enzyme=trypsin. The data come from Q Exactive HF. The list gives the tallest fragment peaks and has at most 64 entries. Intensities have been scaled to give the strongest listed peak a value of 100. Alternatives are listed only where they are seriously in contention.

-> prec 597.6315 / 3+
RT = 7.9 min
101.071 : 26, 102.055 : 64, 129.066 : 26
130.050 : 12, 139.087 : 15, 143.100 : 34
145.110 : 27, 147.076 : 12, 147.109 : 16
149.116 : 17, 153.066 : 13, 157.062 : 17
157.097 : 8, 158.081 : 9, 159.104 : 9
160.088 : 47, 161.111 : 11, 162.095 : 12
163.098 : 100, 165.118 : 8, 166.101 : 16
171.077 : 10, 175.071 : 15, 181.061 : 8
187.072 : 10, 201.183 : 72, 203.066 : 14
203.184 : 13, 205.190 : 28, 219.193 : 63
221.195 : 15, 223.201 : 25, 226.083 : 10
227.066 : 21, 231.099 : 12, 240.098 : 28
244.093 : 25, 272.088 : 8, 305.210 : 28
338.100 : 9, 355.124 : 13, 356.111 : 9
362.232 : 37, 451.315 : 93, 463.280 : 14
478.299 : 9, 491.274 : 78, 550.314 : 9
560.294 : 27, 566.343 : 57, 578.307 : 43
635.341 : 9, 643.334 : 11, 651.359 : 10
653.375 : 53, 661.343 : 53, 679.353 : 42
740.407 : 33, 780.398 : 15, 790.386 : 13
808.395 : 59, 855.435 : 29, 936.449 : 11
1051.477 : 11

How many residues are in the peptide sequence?
11 amino acid residues.

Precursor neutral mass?
The expression (m/z − 1.00728) × 3 evaluates to 1789.873 Da.

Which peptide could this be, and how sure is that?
{"(+304.21)-GESTEQDSSDK(+304.21)": "99%"}

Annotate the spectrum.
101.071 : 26 Q immonium, 102.055 : 64 E immonium, 129.066 : 26 ?
130.050 : 12 ?, 139.087 : 15 ?, 143.100 : 34 ?
145.110 : 27 ?, 147.076 : 12 ?, 147.109 : 16 ?
149.116 : 17 ?, 153.066 : 13 ?, 157.062 : 17 ?
157.097 : 8 ?, 158.081 : 9 ?, 159.104 : 9 ?
160.088 : 47 ?, 161.111 : 11 ?, 162.095 : 12 ?
163.098 : 100 ?, 165.118 : 8 ?, 166.101 : 16 ?
171.077 : 10 ?, 175.071 : 15 ?, 181.061 : 8 ?
187.072 : 10 ?, 201.183 : 72 ?, 203.066 : 14 ?
203.184 : 13 ?, 205.190 : 28 ?, 219.193 : 63 ?
221.195 : 15 ?, 223.201 : 25 ?, 226.083 : 10 ?
227.066 : 21 ?, 231.099 : 12 ?, 240.098 : 28 ?
244.093 : 25 ?, 272.088 : 8 ?, 305.210 : 28 whole tag
338.100 : 9 ?, 355.124 : 13 ?, 356.111 : 9 ?
362.232 : 37 b1+, 451.315 : 93 y1+, 463.280 : 14 a2+
478.299 : 9 ?, 491.274 : 78 b2+, 550.314 : 9 a3+
560.294 : 27 b3-H2O+, 566.343 : 57 y2+, 578.307 : 43 b3+
635.341 : 9 ?, 643.334 : 11 ?, 651.359 : 10 a4+
653.375 : 53 y3+, 661.343 : 53 b4-H2O+, 679.353 : 42 b4+
740.407 : 33 y4+, 780.398 : 15 a5+, 790.386 : 13 b5-H2O+
808.395 : 59 b5+, 855.435 : 29 y5+, 936.449 : 11 b6+
1051.477 : 11 b7+

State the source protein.
Si:ch211-251b21.1 (A0A3Q1GM17), residues 427 to 437 (shared; other genes: 1).

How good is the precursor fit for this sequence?
Error in ppm: -3.6 (calculated m/z 597.6337).

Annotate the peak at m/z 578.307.
The m/z 578.307 peak is b3+, meaning the first 3 residues (GES), charge 1+.

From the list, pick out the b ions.
b1, b2, b3, b4, b5, b6 and b7.